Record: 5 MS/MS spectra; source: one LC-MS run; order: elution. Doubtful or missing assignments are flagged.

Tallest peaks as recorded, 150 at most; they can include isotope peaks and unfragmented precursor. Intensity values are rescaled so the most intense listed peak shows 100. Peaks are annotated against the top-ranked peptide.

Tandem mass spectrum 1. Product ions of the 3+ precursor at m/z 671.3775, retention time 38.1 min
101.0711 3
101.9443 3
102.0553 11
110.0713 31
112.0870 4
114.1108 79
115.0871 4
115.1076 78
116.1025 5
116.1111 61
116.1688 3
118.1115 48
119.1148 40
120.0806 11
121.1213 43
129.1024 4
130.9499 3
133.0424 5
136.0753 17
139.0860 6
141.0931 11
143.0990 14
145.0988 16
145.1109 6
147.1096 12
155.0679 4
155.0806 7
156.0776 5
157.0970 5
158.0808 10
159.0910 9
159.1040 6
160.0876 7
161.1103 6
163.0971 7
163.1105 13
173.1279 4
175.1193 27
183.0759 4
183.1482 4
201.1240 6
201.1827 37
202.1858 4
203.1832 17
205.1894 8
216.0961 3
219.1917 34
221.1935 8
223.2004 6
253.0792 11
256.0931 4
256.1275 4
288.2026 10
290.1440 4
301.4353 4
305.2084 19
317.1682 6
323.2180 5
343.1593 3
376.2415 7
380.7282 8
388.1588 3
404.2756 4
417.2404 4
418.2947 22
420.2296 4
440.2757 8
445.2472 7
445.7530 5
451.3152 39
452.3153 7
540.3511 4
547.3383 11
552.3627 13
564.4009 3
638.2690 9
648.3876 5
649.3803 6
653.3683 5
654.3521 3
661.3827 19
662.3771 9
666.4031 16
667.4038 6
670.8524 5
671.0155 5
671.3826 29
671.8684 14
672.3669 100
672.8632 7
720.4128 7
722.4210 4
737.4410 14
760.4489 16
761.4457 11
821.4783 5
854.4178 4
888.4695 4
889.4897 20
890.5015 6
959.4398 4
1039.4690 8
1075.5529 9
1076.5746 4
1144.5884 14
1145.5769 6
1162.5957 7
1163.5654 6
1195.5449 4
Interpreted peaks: [(451.3152, "y1+ +K[iTRAQ8plex]"), (552.3627, "y2+ +T"), (666.4031, "y3+ +N"), (737.4410, "y4+ +A"), (418.2947, "b1+ +[iTRAQ8plex]-I"), (547.3383, "b2+ +E"), (661.3827, "b3+ +N"), (760.4489, "b4+ +V"), (889.4897, "b5+ +E"), (1075.5529, "b7+ +AN[Deamidated]"), (1162.5957, "b8+ +S"), (648.3876, "y3-H2O+"), (649.3803, "y3-NH3+"), (720.4128, "y4-NH3+"), (1144.5884, "b8-H2O+"), (343.1593, "internal ENV"), (102.0553, "immonium E"), (114.1108, "reporter"), (115.1076, "reporter"), (116.1025, "reporter"), (116.1111, "reporter"), (118.1115, "reporter"), (119.1148, "reporter"), (121.1213, "reporter"), (452.3153, "y1+ M+1"), (667.4038, "y3+ M+1"), (761.4457, "b4+ M+1")]
Candidate: [iTRAQ8plex]-IENVEAN[Deamidated]SLANTK[iTRAQ8plex]
Reliability: 90%
Mass error: +3.0 ppm
Backbone bonds with an ion: 11 of 12
Protein's organism: Penaeus vannamei
Measured neutral mass: 2011.111 Da
Order taken from the database: A6-N7

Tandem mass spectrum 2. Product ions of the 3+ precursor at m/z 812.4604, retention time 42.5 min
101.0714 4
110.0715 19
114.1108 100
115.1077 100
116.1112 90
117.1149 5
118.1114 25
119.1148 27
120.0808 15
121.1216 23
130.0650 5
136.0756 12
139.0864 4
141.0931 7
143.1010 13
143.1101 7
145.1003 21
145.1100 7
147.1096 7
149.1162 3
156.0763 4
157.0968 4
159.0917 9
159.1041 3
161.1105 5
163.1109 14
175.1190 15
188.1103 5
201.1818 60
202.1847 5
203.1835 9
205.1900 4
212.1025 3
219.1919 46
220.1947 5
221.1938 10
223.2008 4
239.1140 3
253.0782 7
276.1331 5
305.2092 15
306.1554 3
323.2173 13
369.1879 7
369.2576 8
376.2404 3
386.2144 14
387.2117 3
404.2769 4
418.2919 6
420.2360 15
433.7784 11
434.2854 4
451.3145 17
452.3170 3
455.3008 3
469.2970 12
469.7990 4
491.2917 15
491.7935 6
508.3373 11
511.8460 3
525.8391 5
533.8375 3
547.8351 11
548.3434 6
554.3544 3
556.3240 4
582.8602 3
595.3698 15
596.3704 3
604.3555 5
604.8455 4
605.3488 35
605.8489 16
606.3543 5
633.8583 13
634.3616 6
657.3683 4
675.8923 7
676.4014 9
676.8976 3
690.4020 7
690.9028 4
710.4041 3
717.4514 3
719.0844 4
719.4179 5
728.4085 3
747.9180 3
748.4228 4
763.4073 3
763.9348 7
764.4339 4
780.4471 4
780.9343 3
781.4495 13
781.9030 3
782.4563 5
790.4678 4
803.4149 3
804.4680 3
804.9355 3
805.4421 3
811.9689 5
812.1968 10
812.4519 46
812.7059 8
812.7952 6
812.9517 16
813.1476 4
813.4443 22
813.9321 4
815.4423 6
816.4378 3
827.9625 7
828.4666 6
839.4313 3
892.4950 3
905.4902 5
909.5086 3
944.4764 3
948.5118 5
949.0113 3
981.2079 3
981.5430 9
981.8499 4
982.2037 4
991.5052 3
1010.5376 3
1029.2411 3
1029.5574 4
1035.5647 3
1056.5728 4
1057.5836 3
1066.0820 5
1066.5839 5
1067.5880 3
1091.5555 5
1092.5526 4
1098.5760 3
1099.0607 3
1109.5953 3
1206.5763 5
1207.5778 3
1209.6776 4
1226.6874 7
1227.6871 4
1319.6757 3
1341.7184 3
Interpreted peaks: [(451.3145, "y1+ +K[iTRAQ8plex]"), (508.3373, "y2+ +G"), (595.3698, "y3+ +S"), (781.4495, "y4+ +W"), (909.5086, "y5+ +Q"), (1056.5728, "y6+ +F"), (1226.6874, "y8+ +GI"), (1341.7184, "y9+ +N[Deamidated]"), (420.2360, "b1+ +[iTRAQ8plex]-D"), (491.2917, "b3++ +K[iTRAQ8plex]E"), (547.8351, "b4++ +I"), (1209.6776, "b5+ +N[Deamidated]"), (605.3488, "b5++"), (633.8583, "b6++ +G"), (690.4020, "b7++ +I"), (763.9348, "b8++ +F"), (827.9625, "b9++ +Q"), (434.2854, "y1-NH3+"), (604.8455, "y8-H2O++"), (101.0714, "immonium Q"), (159.0917, "immonium W"), (305.2092, "cleaved tag"), (114.1108, "reporter"), (115.1077, "reporter"), (116.1112, "reporter"), (117.1149, "reporter"), (118.1114, "reporter"), (119.1148, "reporter"), (121.1216, "reporter"), (452.3170, "y1+ M+1"), (491.7935, "b3++ M+1"), (596.3704, "y3+ M+1"), (605.8489, "b5++ M+1"), (606.3543, "b5++ M+2"), (634.3616, "b6++ M+1"), (690.9028, "b7++ M+1"), (764.4339, "b8++ M+1"), (782.4563, "y4+ M+1"), (828.4666, "b9++ M+1"), (1057.5836, "y6+ M+1"), (1227.6871, "y8+ M+1")]
Candidate: [iTRAQ8plex]-DK[iTRAQ8plex]EIN[Deamidated]GIFQWSGK[iTRAQ8plex]
Reliability: 99%
Mass error: -1.3 ppm
Backbone bonds with an ion: 11 of 12
Protein's organism: Penaeus vannamei
Measured neutral mass: 2434.359 Da
Order taken from the database: K2-E3

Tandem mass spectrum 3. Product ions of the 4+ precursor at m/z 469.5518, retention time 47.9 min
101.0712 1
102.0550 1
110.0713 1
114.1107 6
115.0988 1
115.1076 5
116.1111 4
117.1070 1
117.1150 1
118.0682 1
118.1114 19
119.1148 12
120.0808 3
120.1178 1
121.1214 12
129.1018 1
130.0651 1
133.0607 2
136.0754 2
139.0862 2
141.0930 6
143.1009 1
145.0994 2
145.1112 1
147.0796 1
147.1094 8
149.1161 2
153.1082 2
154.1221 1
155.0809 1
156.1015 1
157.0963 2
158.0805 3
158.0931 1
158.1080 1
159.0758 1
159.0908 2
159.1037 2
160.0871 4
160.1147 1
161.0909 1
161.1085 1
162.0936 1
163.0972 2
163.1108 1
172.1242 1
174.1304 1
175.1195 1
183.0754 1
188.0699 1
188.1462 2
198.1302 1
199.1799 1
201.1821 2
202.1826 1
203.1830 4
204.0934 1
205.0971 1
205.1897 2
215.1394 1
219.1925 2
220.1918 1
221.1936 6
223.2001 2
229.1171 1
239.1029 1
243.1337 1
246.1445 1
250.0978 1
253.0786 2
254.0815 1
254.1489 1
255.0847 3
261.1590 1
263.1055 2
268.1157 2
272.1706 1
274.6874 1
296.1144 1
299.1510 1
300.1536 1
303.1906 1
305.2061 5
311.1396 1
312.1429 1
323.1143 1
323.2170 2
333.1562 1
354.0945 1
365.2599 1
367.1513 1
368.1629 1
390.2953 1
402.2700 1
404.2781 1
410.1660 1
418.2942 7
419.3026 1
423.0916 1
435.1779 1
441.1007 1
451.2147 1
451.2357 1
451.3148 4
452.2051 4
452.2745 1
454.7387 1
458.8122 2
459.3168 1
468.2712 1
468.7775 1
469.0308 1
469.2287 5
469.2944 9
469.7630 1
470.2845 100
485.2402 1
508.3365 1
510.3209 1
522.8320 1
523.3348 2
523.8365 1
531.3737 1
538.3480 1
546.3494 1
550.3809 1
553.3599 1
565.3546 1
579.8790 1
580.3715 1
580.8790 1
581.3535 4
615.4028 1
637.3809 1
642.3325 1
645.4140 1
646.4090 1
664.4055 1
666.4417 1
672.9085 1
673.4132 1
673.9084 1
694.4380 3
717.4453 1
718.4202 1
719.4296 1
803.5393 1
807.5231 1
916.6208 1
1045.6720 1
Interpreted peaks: [(175.1195, "y1+ +R"), (272.1706, "y2+ +P"), (803.5393, "y4+ +VK[iTRAQ8plex]"), (402.2700, "y4++"), (916.6208, "y5+ +L"), (458.8122, "y5++"), (1045.6720, "y6+ +E"), (523.3348, "y6++"), (579.8790, "y7++ +I"), (615.4028, "y8++ +A"), (672.9085, "y9++ +N[Deamidated]"), (418.2942, "b1+ +[iTRAQ8plex]-L"), (531.3737, "b2+ +I"), (646.4090, "b3+ +N[Deamidated]"), (717.4453, "b4+ +A"), (158.0931, "y1-NH3+"), (664.4055, "y9-NH3++"), (390.2953, "a1+"), (102.0550, "immonium E"), (114.1107, "reporter"), (115.1076, "reporter"), (116.1111, "reporter"), (117.1070, "reporter"), (117.1150, "reporter"), (118.1114, "reporter"), (119.1148, "reporter"), (120.1178, "reporter"), (121.1214, "reporter"), (459.3168, "y5++ M+1"), (523.8365, "y6++ M+1"), (673.4132, "y9++ M+1")]
Candidate: [iTRAQ8plex]-LIN[Deamidated]AIELVK[iTRAQ8plex]PR
Reliability: 90%
Mass error: -1.8 ppm
Backbone bonds with an ion: 9 of 10
Protein's organism: Penaeus vannamei
Measured neutral mass: 1874.178 Da
Order taken from the database: V8-K9

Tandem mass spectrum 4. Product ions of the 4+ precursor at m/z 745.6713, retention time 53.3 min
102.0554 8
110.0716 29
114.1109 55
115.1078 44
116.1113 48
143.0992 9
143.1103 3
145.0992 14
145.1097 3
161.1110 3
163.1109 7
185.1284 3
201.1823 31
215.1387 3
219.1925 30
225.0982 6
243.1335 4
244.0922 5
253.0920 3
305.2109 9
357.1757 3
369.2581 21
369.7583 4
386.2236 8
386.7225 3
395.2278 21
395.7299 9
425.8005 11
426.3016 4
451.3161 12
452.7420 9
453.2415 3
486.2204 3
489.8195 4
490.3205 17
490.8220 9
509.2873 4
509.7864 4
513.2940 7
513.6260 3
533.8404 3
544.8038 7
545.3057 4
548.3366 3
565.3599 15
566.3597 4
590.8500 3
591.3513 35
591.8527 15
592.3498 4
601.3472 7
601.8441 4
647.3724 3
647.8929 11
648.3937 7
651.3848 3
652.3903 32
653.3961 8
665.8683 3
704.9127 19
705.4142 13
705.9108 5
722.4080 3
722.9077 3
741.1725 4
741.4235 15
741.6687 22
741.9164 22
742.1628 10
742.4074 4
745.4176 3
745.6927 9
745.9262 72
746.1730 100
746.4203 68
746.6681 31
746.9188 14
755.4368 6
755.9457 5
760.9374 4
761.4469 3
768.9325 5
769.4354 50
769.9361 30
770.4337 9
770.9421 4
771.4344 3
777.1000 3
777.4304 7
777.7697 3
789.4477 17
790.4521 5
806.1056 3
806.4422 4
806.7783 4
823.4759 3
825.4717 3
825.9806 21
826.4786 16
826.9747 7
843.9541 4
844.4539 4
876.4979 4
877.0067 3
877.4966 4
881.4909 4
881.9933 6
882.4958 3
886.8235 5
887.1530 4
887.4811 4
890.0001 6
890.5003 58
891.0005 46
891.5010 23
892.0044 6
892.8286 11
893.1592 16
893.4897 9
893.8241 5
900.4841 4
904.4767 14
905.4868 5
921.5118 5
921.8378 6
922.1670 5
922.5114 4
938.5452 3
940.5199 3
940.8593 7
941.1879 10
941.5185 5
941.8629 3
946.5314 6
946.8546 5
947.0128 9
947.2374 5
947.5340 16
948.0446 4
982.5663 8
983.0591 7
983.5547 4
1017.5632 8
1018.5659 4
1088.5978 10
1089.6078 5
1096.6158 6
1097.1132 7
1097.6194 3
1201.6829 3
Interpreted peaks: -
Candidate: no peptide assigned
Measured neutral mass: 2978.656 Da

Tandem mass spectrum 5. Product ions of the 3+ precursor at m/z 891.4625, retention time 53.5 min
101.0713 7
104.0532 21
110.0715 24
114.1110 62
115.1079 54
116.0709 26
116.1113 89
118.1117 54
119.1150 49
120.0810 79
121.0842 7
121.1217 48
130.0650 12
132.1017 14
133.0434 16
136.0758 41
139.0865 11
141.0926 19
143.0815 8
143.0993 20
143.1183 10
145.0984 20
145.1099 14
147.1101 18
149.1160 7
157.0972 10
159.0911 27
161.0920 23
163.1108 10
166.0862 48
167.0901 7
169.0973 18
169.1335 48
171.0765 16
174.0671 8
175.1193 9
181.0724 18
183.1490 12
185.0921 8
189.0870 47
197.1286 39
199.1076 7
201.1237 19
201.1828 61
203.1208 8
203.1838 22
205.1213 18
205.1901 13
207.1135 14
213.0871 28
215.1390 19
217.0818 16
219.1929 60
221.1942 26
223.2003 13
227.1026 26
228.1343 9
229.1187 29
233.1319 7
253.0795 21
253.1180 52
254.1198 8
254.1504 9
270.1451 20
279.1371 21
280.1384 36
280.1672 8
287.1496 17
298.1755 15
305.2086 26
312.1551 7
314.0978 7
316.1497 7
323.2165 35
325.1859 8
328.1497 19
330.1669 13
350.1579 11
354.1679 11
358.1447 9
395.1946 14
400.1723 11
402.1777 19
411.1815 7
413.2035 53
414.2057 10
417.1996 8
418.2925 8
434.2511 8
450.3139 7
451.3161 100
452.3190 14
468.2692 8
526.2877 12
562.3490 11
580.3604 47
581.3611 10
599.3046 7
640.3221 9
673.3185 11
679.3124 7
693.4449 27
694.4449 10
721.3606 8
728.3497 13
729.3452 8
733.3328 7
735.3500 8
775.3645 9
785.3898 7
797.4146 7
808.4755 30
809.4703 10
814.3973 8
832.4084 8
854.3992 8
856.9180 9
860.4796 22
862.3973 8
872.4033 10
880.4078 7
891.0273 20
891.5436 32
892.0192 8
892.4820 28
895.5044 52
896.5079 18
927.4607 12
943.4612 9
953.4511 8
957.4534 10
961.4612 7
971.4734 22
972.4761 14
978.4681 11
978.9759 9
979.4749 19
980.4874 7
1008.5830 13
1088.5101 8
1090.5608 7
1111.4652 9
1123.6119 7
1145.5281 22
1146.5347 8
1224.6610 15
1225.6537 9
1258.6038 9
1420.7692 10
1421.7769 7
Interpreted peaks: [(451.3161, "y1+ +K[iTRAQ8plex]"), (580.3604, "y2+ +E"), (693.4449, "y3+ +L"), (808.4755, "y4+ +D"), (895.5044, "y5+ +S"), (1008.5830, "y6+ +L"), (1123.6119, "y7+ +D"), (1224.6610, "y8+ +T"), (1420.7692, "y10+ +PV"), (832.4084, "b8+"), (979.4749, "b9+ +F"), (562.3490, "y2-H2O+"), (169.0973, "b2-H2O+"), (270.1451, "b3-H2O+"), (599.3046, "b6-H2O+"), (814.3973, "b8-H2O+"), (961.4612, "b9-H2O+"), (101.0713, "immonium Q"), (104.0532, "immonium M"), (114.1110, "reporter"), (115.1079, "reporter"), (116.1113, "reporter"), (118.1117, "reporter"), (119.1150, "reporter"), (121.1217, "reporter"), (452.3190, "y1+ M+1"), (581.3611, "y2+ M+1"), (694.4449, "y3+ M+1"), (896.5079, "y5+ M+1"), (1225.6537, "y8+ M+1"), (1421.7769, "y10+ M+1")]
Candidate: VSTIDTSQFMAAPVTDLSDLEK[iTRAQ8plex]
Reliability: 90%
Mass error: +3.3 ppm
Backbone bonds with an ion: 11 of 21
Protein's organism: Penaeus vannamei
Measured neutral mass: 2671.366 Da
Order taken from the database: V1-Q8, M10-A12, P13-V14

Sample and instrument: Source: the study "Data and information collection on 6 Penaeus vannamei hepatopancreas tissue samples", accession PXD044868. Species sampled: Penaeus vannamei. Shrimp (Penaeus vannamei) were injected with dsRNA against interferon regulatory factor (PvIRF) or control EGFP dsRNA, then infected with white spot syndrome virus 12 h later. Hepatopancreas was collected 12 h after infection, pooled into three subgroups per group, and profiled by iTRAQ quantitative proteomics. Conditions of this sample: material: hepatopancreas; treatment: white spot syndrome virus infection; time: 12 h post infection. The peptides result from digestion with trypsin. Instrument used: Q Exactive HF.